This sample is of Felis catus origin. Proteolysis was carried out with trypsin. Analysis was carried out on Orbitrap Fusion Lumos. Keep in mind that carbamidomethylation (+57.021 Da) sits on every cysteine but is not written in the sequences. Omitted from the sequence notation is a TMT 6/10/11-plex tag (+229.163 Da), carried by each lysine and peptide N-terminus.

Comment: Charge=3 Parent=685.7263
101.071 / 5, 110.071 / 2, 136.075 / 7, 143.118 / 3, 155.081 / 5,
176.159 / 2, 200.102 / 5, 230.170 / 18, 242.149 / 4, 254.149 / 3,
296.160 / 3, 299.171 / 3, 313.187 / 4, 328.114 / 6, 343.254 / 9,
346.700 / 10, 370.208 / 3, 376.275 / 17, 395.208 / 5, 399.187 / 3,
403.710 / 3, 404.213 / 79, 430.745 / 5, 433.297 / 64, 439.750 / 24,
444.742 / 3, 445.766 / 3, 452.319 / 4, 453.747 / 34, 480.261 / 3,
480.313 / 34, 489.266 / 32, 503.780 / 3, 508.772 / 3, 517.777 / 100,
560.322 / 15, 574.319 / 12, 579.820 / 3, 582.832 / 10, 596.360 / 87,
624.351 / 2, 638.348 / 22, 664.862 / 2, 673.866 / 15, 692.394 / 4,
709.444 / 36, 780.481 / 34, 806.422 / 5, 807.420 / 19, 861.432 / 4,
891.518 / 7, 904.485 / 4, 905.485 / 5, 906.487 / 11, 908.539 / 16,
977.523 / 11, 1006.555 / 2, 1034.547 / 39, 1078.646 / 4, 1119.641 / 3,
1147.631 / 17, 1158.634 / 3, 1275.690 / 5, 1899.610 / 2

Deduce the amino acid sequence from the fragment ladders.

The 3+ precursor ion, m/z 685.7263, has neutral mass 2054.157 Da.

y series (read from the C-terminus; start 19.018, water plus a proton):
y1 376.275: +357.257 = K(+229.16)
y2 433.297: +57.022 = G
y3 596.360: +163.063 = Y
y4 709.444: +113.084 = L/I
y5 780.481: +71.037 = A
y6 908.539: +128.058 = Q
y8 1078.646: +170.107 = possibly A + V, or G + L/I
Going from the last y ion to the whole peptide (MH+): 976.52 = an unassigned stretch

Start at 1.007 (a proton) and follow the b series from the N-terminus:
b1 343.254: +342.247 = L/I with the terminal +229.16
b2 480.313: +137.059 = H
b4 692.394: +212.081 = possibly D + P
b5 807.420: +115.026 = D
b6 906.487: +99.067 = V
b7 977.523: +71.036 = A
b8 1034.547: +57.024 = G
b9 1147.631: +113.084 = L/I
b10 1275.690: +128.059 = Q

Sequence with mass gaps: LH[gap 212.081]DVAGLQALYGK. Mass does not tell L from I, so L stands for either.

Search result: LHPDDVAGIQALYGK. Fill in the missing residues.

212.081 = PD (calculated 212.080)
The whole peptide comes to 2054.157 Da, against 2054.157 measured.

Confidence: firm, 99%
Explained peaks: [(376.275, "y1"), (433.297, "y2"), (596.360, "y3"), (709.444, "y4"), (780.481, "y5"), (908.539, "y6"), (1078.646, "y8"), (343.254, "b1"), (480.313, "b2"), (692.394, "b4"), (346.700, "b4++"), (807.420, "b5"), (404.213, "b5++"), (906.487, "b6"), (453.747, "b6++"), (977.523, "b7"), (489.266, "b7++"), (1034.547, "b8"), (517.777, "b8++"), (1147.631, "b9"), (574.319, "b9++"), (1275.690, "b10"), (638.348, "b10++"), (673.866, "b11++"), (891.518, "y6-NH3"), (395.208, "b5-H2O++"), (444.742, "b6-H2O++"), (480.261, "b7-H2O++"), (508.772, "b8-H2O++"), (664.862, "b11-H2O++"), (452.319, "a2"), (1006.555, "a8"), (1119.641, "a9"), (200.102, "int QA"), (242.149, "int IQ"), (299.171, "int GIQ"), (313.187, "int IQA"), (328.114, "int PDD"), (370.208, "int AGIQ"), (101.071, "Imm-Q"), (110.071, "Imm-H"), (136.075, "Imm-Y"), (230.170, "tag ion")]